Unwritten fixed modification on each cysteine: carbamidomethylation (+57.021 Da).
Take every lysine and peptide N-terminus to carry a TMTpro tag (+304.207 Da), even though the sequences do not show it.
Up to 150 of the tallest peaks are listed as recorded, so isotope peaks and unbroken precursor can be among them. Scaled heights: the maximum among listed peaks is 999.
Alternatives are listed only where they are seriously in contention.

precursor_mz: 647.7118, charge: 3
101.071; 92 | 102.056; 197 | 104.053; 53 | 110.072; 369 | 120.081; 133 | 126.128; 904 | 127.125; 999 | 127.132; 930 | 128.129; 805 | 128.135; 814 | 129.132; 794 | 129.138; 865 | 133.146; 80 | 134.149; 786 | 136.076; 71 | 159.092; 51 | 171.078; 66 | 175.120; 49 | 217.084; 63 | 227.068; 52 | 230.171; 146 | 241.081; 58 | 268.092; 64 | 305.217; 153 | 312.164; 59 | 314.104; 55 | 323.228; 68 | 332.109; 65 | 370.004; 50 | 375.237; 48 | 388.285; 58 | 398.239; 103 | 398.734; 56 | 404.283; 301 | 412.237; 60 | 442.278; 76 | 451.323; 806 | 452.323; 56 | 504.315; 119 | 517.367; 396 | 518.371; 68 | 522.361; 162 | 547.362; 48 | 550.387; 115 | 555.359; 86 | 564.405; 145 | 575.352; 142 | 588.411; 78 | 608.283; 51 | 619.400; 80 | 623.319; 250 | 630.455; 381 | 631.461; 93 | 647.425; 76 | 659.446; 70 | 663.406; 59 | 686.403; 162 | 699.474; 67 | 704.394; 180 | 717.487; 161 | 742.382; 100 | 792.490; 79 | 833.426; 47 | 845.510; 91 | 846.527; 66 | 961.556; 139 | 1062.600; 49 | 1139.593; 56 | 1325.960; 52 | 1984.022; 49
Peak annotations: 451.323 -> y1 +K, 564.405 -> y2 +I, 792.490 -> y5 +GGN, 404.283 -> b1 +V, 517.367 -> b2 +L, 630.455 -> b3 +L, 717.487 -> b4 +S, 846.527 -> b5 +E, 961.556 -> b6 +D, 1062.600 -> b7 +T, 699.474 -> b4-H2O, 332.109 -> internal SED, 102.056 -> immonium E, 305.217 -> cleaved tag, 126.128 -> reporter ion, 127.125 -> reporter ion, 127.132 -> reporter ion, 128.129 -> reporter ion, 128.135 -> reporter ion, 129.132 -> reporter ion, 129.138 -> reporter ion, 133.146 -> reporter ion, 134.149 -> reporter ion, 452.323 -> y1+i, 518.371 -> b2+i, 631.461 -> b3+i
Putative peptide: VLLSEDTSGGNIK (near certain)
Calculated monoisotopic mass: 1940.1076 Da; Error: +3.1 ppm; Explained intensity: 72%; Bonds covered: 10 of 12; Observed mass: 1940.114 Da

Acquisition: The sample derives from Mus musculus. Sample details: material: medial prefrontal cortex. Proteins were cut into peptides with trypsin. Data were collected on Orbitrap Fusion Lumos.